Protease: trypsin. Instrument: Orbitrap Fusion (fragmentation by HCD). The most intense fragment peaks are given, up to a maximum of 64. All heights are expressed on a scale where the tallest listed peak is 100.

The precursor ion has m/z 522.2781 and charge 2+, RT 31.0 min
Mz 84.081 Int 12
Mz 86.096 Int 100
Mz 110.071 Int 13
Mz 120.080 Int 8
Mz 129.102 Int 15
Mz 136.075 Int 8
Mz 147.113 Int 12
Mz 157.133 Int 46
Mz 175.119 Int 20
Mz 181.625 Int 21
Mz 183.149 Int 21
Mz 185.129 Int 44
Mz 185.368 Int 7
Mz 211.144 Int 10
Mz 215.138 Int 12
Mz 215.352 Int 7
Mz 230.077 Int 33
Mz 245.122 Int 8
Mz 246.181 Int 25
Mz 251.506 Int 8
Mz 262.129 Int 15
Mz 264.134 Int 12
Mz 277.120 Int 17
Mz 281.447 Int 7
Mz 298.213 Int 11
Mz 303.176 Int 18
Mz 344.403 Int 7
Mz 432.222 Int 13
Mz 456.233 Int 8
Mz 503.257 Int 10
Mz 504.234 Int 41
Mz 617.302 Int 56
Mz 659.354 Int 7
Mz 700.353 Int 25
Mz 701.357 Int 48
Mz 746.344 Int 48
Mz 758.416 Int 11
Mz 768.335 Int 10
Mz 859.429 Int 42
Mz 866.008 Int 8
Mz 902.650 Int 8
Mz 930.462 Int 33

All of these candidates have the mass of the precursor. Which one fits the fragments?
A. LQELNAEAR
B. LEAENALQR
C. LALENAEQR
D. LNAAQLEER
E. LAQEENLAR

Candidate C, LALENAEQR.

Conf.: 99%
Peak identities: 86.096: imm. L/I, 157.133: a2, 175.119: y1, 185.129: b2, 298.213: b3, 303.176: y2, 432.222: y3, 503.257: y4, 617.302: y5, 746.344: y6, 859.429: y7, 930.462: y8